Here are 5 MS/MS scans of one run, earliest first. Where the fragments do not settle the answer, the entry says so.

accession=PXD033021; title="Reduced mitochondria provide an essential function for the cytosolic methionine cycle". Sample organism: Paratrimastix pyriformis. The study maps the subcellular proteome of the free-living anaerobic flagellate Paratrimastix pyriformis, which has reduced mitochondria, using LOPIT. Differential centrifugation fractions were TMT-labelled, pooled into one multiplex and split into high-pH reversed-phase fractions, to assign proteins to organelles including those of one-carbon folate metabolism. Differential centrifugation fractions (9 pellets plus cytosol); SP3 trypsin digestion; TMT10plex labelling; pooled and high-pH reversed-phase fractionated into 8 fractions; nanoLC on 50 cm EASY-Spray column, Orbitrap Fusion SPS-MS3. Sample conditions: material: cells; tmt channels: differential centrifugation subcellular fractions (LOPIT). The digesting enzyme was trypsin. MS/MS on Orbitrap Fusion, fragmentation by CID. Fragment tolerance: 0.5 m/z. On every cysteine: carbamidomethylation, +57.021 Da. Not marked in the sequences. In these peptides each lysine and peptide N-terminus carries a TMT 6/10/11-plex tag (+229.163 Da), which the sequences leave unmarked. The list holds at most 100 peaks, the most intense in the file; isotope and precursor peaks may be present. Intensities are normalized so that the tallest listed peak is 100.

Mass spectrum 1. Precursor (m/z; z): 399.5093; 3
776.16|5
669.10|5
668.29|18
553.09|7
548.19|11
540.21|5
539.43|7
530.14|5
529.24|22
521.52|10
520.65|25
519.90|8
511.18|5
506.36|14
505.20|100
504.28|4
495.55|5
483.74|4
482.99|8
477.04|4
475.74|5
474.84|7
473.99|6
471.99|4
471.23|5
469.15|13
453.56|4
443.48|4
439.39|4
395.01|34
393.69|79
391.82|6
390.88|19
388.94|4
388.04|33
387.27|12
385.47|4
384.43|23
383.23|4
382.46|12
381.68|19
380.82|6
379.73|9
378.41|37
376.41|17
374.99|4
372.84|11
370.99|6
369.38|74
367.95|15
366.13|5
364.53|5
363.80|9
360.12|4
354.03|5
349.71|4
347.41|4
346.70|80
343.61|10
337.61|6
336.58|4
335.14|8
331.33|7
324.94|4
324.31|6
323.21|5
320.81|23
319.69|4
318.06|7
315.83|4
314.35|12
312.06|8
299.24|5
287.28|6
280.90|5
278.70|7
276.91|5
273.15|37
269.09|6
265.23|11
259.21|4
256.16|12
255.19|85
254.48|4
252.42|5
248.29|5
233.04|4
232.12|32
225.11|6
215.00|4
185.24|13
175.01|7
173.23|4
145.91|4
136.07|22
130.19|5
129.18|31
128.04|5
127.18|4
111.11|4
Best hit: CDYCHGR
Est. probability: 0.50
Alternative assignments: n/a
Neutral mass: 1195.506 Da
Peak labels:
ion	m/z
imm. Y	136.07
y3++	185.24
y2+	232.12
y4++	265.23
y5++	346.70
y3+	369.38
precursor-H2O+++	393.69
b2+	505.20
b2+ 13C	506.36
y4+	529.24
y4+ 13C	530.14
b3+	668.29
b3+ 13C	669.10

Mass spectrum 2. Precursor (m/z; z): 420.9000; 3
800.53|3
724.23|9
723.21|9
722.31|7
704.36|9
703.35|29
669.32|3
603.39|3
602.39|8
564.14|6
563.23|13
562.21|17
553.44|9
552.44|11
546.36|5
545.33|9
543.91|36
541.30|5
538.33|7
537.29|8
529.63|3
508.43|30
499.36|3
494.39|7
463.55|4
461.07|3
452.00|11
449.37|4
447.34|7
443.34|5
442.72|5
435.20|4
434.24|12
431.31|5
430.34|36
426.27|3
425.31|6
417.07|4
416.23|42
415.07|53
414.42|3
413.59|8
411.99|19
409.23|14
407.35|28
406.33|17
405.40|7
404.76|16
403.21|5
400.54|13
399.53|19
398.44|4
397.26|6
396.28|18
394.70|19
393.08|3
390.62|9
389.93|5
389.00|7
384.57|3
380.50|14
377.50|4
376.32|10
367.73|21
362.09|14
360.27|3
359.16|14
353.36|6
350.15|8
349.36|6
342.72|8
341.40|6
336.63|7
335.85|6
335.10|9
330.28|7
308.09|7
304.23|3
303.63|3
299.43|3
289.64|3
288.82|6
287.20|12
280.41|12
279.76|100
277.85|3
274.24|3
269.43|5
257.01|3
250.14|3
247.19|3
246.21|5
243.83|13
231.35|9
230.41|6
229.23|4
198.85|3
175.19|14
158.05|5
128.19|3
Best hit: RGDTGDALAR
Est. probability: 0.98
Alternative assignments: n/a
Backbone bonds with an ion: 8 of 9
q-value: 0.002
Neutral mass: 1259.678 Da
Peak labels:
ion	m/z
y1+	175.19
y2+	246.21
b3++	279.76
y3+	359.16
y3+ 13C	360.27
b6-H2O++	407.35
precursor-H2O+++	415.07
y4+	430.34
y4+ 13C	431.31
b2+	443.34
b7++	452.00
b8++	508.43
b9++	543.91
y5+	545.33
y6+	602.39
y6+ 13C	603.39
y7+	703.35
y7+ 13C	704.36

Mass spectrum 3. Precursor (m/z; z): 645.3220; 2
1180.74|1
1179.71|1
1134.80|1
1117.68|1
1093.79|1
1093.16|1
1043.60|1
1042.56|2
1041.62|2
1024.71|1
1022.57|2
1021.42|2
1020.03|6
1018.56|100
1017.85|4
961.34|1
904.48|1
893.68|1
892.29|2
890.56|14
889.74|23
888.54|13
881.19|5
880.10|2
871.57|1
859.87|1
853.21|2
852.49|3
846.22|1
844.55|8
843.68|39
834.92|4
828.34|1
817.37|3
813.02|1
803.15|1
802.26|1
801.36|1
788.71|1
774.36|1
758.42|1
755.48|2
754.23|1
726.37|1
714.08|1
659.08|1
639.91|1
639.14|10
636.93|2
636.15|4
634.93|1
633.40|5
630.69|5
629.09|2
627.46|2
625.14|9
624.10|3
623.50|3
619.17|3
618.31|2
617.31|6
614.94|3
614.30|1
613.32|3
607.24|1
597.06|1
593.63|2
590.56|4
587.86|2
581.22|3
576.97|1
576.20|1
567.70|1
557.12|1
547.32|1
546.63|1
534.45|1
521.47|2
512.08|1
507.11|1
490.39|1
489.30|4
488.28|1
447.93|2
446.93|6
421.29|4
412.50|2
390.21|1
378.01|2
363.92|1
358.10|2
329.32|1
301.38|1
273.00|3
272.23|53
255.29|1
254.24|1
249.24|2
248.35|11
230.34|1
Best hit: none found
Neutral mass: 1288.629 Da

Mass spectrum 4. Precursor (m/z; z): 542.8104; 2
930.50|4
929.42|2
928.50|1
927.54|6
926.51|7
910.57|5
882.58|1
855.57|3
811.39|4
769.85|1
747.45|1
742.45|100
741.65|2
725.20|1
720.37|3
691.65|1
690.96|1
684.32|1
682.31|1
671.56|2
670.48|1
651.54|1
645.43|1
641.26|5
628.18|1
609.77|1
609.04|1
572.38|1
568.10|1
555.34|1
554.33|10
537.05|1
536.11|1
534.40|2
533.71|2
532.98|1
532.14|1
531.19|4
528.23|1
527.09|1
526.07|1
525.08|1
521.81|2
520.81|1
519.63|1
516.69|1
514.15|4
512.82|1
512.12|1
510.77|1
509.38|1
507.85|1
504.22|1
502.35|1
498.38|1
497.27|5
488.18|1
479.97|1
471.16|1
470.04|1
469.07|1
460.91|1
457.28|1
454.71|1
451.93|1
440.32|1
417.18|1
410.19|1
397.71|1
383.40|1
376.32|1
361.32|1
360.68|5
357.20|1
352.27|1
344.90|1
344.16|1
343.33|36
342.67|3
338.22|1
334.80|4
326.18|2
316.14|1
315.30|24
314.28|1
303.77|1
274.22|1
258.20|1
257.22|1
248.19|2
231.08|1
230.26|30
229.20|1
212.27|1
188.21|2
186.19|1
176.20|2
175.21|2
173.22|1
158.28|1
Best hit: IPNPCVR
Est. probability: 0.95
Alternative assignments: n/a
Backbone bonds with an ion: 4 of 6
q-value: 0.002
Neutral mass: 1083.606 Da
Peak labels:
ion	m/z
y1+	175.21
a1+	315.30
b1+	343.33
y4+	531.19
y4+ 13C	532.14
b3+	554.33
b3+ 13C	555.34
y6+	742.45
b5+	811.39
b6+	910.57

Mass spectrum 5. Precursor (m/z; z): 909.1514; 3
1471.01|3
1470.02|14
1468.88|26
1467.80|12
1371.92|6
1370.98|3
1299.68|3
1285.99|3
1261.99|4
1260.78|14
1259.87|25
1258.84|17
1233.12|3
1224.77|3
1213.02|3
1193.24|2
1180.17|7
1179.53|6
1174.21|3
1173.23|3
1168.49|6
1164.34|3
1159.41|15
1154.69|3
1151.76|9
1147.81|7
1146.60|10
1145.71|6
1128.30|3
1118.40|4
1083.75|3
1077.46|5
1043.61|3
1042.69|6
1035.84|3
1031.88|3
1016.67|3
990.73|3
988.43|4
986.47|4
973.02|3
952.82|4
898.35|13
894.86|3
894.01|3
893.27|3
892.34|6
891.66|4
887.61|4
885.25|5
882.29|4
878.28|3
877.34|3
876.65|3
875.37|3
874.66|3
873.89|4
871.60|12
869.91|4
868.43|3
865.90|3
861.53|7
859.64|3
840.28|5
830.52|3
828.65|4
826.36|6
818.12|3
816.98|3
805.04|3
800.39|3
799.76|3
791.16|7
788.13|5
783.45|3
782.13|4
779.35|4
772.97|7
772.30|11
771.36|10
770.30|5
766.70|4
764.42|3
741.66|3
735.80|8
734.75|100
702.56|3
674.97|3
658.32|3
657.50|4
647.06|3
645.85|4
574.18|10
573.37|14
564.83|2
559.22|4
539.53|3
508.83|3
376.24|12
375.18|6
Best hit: LTDVLMNELPPTWFHLYGPPR
Est. probability: 0.80
Alternative assignments: n/a
Neutral mass: 2724.432 Da
Peak labels:
ion	m/z
b3+	559.22
b8++	573.37
y6+	702.56
y12++	734.75
b5+	771.36
y8+	986.47
b7+	1016.67
b8+	1145.71
b9+	1258.84
y12+	1467.80